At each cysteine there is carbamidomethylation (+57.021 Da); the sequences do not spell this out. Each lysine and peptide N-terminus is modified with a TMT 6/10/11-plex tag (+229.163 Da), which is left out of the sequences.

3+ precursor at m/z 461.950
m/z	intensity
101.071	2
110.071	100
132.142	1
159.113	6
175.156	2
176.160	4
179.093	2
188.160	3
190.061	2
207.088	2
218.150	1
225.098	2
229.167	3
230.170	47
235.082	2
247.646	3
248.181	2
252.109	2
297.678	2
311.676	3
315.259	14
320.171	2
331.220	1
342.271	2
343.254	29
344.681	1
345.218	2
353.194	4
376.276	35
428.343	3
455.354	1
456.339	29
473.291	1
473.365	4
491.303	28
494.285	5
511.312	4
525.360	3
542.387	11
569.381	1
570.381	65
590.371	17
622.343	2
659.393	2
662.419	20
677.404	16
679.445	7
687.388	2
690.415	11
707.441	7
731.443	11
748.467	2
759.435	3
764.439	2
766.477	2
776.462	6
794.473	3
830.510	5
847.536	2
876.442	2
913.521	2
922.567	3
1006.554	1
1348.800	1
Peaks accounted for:
| m/z | ion |
|---|---|
| 376.276 | y1 +K |
| 491.303 | y2 +D |
| 590.371 | y3 +V |
| 677.404 | y4 +S |
| 343.254 | b1 +I |
| 456.339 | b2 +L |
| 570.381 | b3 +N |
| 707.441 | b4 +H |
| 794.473 | b5 +S |
| 473.291 | y2-H2O |
| 659.393 | y4-H2O |
| 690.415 | b4-NH3 |
| 345.218 | b4-H2O 2+ |
| 776.462 | b5-H2O |
| 315.259 | a1 |
| 428.343 | a2 |
| 542.387 | a3 |
| 679.445 | a4 |
| 766.477 | a5 |
| 207.088 | internal-HS-H2O |
| 225.098 | internal-HS |
| 252.109 | internal-NH |
| 110.071 | imm(H) |
| 230.170 | whole tag |
Best match: ILNHSVDK
Est. probability: 0.70
Close rivals: IINHSVDK (0.25)
Leucine and isoleucine cannot be told apart here.
Measured neutral mass: 1382.828 Da

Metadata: Sample origin: Homo sapiens. Recorded for this sample: material: secretome (cell culture supernatant). The digestion used trypsin. The instrument in this experiment was Q Exactive.